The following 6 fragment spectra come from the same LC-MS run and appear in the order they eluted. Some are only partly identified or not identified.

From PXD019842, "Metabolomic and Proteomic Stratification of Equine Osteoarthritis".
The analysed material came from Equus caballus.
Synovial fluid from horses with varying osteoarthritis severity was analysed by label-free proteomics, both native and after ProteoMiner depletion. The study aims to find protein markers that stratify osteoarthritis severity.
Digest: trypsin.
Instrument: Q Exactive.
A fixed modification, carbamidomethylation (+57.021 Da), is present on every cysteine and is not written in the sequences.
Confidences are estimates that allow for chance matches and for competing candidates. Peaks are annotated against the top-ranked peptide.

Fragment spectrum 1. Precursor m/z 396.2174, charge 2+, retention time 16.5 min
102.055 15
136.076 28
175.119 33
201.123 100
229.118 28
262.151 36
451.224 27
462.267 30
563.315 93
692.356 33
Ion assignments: 175.119 [y1] | 262.151 [y2] | 462.267 [y4] | 563.315 [y5] | 692.356 [y6] | 229.118 [b2] | 201.123 [a2] | 102.055 [imm. E]
Peptide matches: {"VETSISR": "99%"}
Formula: C32H58N10O13 | Intensity explained: 87% | Taxon: Equus caballus | Precursor neutral mass: 790.420 Da

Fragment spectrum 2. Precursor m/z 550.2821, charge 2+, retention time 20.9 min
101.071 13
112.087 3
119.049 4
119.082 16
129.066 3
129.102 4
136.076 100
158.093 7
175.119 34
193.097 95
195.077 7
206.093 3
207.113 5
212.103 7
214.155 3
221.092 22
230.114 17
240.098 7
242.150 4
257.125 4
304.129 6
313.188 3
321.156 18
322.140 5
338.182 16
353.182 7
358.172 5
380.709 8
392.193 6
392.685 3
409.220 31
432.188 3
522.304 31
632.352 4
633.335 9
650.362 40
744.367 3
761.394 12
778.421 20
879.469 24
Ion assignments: 175.119 [y1] | 338.182 [y2] | 409.220 [y3] | 522.304 [y4] | 650.362 [y5] | 778.421 [y6] | 879.469 [y7] | 221.092 [b2] | 322.140 [b3] | 158.093 [y1-NH3] | 321.156 [y2-NH3] | 392.193 [y3-NH3] | 633.335 [y5-NH3] | 761.394 [y6-NH3] | 304.129 [b3-H2O] | 432.188 [b4-H2O] | 744.367 [b7-H2O] | 193.097 [a2] | 212.103 [internal TQ-H2O] | 214.155 [internal QL-CO] | 230.114 [internal TQ] | 242.150 [internal QL] | 257.125 [internal QQ] | 313.188 [internal QLA] | 358.172 [internal TQQ] | 101.071 [imm. Q] | 112.087 [imm. R-NH3] | 136.076 [imm. Y]
Peptide matches: {"GYTQQLAYR": "99%"}
Formula: C49H74N14O15 | Intensity explained: 88% | Taxon: Equus caballus | Precursor neutral mass: 1098.550 Da

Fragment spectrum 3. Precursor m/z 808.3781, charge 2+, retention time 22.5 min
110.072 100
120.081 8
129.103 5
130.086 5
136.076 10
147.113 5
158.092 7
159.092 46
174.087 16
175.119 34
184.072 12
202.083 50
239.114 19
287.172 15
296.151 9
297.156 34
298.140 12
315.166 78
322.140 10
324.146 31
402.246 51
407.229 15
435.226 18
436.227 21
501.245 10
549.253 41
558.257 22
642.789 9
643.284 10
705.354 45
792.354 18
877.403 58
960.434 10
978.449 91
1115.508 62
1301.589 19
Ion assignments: 175.119 [y1] | 402.246 [y3] | 705.354 [y6] | 877.403 [y8] | 978.449 [y9] | 1115.508 [y10] | 558.257 [y10++] | 1301.589 [y11] | 202.083 [b2] | 315.166 [b3] | 501.245 [b4] | 158.092 [y1-NH3] | 960.434 [y9-H2O] | 549.253 [y10-H2O++] | 642.789 [y11-NH3++] | 184.072 [b2-H2O] | 297.156 [b3-H2O] | 298.140 [b3-NH3] | 174.087 [a2] | 287.172 [a3] | 239.114 [internal HT] | 296.151 [internal WH-CO] | 324.146 [internal WH] | 110.072 [imm. H] | 159.092 [imm. W]
Peptide matches: {"NSLWHTGDTSDQVR": "99%"}
Formula: C67H102N22O25 | Intensity explained: 88% | Taxon: Equus caballus | Precursor neutral mass: 1614.742 Da

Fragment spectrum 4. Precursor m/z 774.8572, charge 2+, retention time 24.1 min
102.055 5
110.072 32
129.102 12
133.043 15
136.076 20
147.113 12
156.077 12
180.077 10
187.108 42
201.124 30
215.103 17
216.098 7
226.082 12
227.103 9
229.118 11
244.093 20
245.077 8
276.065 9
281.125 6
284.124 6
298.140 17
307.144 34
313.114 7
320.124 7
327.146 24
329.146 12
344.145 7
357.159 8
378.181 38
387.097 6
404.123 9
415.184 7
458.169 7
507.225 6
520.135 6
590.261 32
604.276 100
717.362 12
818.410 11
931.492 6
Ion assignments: 147.113 [y1] | 307.144 [y2] | 378.181 [y3] | 507.225 [y4] | 604.276 [y5] | 717.362 [y6] | 818.410 [y7] | 931.492 [y8] | 215.103 [b2] | 329.146 [b3] | 129.102 [y1-H2O] | 187.108 [a2] | 216.098 [internal NE-CO] | 226.082 [internal NE-H2O] | 227.103 [internal PE] | 244.093 [internal NE] | 298.140 [internal PEA] | 404.123 [internal NEC] | 458.169 [internal PEAC] | 102.055 [imm. E] | 133.043 [imm. C(cam)]
Peptide matches: {"DVNECLTIPEACK": "99%"}
Formula: C63H105N17O24S2 | Intensity explained: 62% | Taxon: Equus caballus | Precursor neutral mass: 1547.700 Da

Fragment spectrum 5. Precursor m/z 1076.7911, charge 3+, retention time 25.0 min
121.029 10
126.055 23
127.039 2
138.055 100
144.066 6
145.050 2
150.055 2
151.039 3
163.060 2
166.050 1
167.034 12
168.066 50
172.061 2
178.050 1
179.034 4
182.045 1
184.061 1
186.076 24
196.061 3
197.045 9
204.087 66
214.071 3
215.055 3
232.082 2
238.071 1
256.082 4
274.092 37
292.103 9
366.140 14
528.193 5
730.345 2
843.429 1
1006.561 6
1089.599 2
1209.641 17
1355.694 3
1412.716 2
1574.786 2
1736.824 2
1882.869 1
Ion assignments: nothing assigned
Peptide matches: unidentified
Precursor neutral mass: 3227.351 Da

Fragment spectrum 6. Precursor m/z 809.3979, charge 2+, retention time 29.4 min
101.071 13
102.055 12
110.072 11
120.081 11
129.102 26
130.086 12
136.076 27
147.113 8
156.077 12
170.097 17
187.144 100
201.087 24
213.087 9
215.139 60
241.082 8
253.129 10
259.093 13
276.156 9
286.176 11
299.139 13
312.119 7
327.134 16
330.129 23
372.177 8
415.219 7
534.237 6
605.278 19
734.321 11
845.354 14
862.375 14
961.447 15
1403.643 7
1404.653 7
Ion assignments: 147.113 [y1] | 276.156 [y2] | 534.237 [y4] | 605.278 [y5] | 734.321 [y6] | 862.375 [y7] | 961.447 [y8] | 1403.643 [y12] | 215.139 [b2] | 286.176 [b3] | 415.219 [b4] | 129.102 [y1-H2O] | 130.086 [y1-NH3] | 845.354 [y7-NH3] | 187.144 [a2] | 201.087 [internal AE] | 241.082 [internal EE-H2O] | 259.093 [internal EE] | 312.119 [internal AEE-H2O] | 330.129 [internal AEE] | 372.177 [internal EEL] | 101.071 [imm. Q] | 102.055 [imm. E] | 1404.653 [y12 M+1]
Peptide matches: {"TLAEELVQEAEEEK": "99%"}
Formula: C68H112N16O29 | Intensity explained: 78% | Taxon: Equus caballus | Precursor neutral mass: 1616.781 Da